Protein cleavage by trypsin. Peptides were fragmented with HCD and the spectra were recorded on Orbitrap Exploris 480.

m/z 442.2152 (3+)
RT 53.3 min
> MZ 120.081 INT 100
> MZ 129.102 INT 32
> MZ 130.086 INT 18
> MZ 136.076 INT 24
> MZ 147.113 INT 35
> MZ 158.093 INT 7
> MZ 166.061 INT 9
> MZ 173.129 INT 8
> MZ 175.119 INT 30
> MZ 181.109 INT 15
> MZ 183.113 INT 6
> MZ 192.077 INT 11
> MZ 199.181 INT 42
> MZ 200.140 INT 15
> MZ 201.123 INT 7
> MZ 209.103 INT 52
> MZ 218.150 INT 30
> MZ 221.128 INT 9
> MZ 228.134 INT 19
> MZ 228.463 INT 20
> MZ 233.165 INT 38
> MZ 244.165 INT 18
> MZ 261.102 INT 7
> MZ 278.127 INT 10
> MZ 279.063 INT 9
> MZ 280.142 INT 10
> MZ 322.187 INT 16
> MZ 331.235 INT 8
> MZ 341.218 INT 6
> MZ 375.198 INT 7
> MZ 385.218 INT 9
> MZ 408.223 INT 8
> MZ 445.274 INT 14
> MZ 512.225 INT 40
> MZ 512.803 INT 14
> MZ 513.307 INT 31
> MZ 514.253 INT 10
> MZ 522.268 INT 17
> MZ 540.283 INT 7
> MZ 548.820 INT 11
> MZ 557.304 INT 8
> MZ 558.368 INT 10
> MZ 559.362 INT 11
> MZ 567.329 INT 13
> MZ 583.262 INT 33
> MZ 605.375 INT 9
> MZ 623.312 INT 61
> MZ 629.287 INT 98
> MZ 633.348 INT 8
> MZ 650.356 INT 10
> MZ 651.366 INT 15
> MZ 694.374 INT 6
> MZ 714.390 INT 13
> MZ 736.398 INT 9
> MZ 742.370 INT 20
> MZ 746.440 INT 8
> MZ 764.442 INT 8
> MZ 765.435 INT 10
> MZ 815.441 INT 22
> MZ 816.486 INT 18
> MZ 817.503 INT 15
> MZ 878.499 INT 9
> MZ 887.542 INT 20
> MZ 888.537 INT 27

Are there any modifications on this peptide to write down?
The answer is no.

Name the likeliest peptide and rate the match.
#1 RLDEDLAAYCR: confident, 99%

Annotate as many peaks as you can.
| m/z | ion |
|---|---|
| 629.287 | b5 |
| 512.225 | y4 |
| 583.262 | y5 |
| 175.119 | y1 |
| 136.076 | imm. Y |
| 742.370 | b6 |
| 514.253 | b4 |
| 278.127 | y2 |
| 385.218 | b3 |
| 261.102 | y2-17 |
| 158.093 | y1-17 |

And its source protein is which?
2',3'-cyclic-nucleotide 3'-phosphodiesterase (CNP, P09543), residues 102 to 112.

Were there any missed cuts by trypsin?
Cleavage was missed after R1, for a total of 1.